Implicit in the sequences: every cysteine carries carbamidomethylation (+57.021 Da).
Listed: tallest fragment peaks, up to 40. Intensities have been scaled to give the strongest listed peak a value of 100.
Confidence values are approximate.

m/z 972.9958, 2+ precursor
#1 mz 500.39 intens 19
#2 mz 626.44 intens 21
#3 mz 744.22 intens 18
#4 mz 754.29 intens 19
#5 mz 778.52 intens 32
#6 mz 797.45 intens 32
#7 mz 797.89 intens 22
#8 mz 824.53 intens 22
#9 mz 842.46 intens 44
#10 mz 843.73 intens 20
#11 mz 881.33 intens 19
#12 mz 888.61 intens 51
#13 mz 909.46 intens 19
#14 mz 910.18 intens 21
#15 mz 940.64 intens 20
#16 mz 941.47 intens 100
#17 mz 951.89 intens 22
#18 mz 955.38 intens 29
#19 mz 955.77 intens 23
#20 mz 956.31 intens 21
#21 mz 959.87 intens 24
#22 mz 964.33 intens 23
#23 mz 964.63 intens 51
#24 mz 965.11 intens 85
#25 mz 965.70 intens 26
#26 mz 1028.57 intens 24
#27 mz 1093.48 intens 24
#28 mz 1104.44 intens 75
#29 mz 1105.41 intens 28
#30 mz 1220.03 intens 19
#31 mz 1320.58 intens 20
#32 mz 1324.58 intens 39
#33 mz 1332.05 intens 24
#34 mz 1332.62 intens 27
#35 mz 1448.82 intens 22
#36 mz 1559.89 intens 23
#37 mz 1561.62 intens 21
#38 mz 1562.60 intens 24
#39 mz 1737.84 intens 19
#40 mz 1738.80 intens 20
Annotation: y4 at 500.39 | b6 at 626.44 | b7 at 754.29 | y14-H2O^2 at 824.53
Interpretation: HAAFAQQVQDYDALIVR
Assignment confidence: 90%
Modified residues: none
Elemental formula: C87H133N25O26
Error: -4.3 ppm
Intensity explained: 7%
Cleavages seen: 3 of 16
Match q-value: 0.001
From protein: DUF6815 domain-containing protein (AB1Y20_002247, A0AB34J8L2)
Position in protein: 130-146
Organism: Prymnesium parvum
Observed mass: 1943.977 Da

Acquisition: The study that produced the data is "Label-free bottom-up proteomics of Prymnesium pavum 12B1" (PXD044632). The sample derives from Prymnesium parvum. Recorded for this sample: strain: 12B1; material: lyophilized cell pellet; extract: tryptic peptides (urea/SDS lysate). Digestion protease: trypsin. The instrument in this experiment was Orbitrap Fusion; ions were fragmented by CID. Fragments were measured at unit resolution, so match them within 0.5 m/z.